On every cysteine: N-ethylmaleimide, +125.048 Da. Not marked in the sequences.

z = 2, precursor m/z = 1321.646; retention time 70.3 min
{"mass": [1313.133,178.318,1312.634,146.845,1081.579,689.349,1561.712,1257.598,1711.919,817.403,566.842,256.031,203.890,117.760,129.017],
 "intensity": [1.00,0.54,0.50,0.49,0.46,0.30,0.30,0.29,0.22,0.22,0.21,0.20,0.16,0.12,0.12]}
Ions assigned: y6+ 689.349 | y8+ 817.403 | y15+ 1561.712 | y24++ 1257.598 | b11+ 1081.579 | parent-H2O++ 1312.634 | parent-NH3++ 1313.133
Suggested sequence: AGPLGGLFRPDNMVSAQNGAGNNWAK
P(correct): 60%
Could also be: something else (40%)

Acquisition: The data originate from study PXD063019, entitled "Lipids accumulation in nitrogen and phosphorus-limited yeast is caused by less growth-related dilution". Organisms in this study: Yarrowia lipolytica and Rhodotorula toruloides. Sample conditions: strain: IFO0880; material: cells; method: label-free data-dependent acquisition, Orbitrap Fusion Lumos. The peptides come from proteins digested with trypsin. The technique used to fragment the peptides was HCD.